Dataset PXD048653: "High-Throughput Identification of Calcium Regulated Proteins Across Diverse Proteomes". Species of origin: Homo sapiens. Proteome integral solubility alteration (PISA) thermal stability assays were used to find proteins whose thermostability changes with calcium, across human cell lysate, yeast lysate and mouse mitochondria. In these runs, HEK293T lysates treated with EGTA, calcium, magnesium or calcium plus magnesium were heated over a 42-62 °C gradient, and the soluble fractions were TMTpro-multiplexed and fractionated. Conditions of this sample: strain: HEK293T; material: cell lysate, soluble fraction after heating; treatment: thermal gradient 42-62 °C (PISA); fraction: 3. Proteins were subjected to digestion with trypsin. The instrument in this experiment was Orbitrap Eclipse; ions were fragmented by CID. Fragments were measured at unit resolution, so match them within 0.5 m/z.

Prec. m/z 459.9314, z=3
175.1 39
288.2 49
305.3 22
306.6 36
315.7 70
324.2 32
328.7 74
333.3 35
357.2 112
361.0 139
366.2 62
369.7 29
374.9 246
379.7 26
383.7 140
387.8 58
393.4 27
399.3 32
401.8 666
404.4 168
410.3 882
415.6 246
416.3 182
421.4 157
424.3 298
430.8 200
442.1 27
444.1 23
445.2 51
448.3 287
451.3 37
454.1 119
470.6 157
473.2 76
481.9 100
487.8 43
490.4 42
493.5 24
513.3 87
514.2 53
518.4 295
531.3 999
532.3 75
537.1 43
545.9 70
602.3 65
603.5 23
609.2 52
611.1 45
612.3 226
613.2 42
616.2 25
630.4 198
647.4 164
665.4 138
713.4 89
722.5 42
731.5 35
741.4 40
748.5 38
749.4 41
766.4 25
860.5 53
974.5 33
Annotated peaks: 175.1 is y1; 288.2 is y2; 315.7 is y5^2; 357.2 is y6^2; 374.9 is b4^2; 399.3 is y3-NH3; 404.4 is b1; 416.3 is y3; 424.3 is b5^2; 430.8 is y7^2; 454.1 is p-H2O^3; 481.9 is b6^2; 487.8 is y8^2; 490.4 is a2; 518.4 is b2; 531.3 is y4; 532.3 is y4 13C; 545.9 is b7^2; 602.3 is b8^2; 630.4 is y5; 647.4 is b3-H2O; 665.4 is b3; 713.4 is y6; 731.5 is b4-NH3; 748.5 is b4; 860.5 is y7; 974.5 is y8
Proposed sequence: [TMTpro]-VNFT[Dehydrated]VDQIR (85%); or other (15%)
Theoretical neutral mass: 1376.7737 Da | Error: -1.0 ppm | Matched intensity: 49% | Cleavages seen: 8 of 8 | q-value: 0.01 | Protein: Elongation factor 2 (EEF2, P13639) | Location: 2-10 | Order taken from the database: none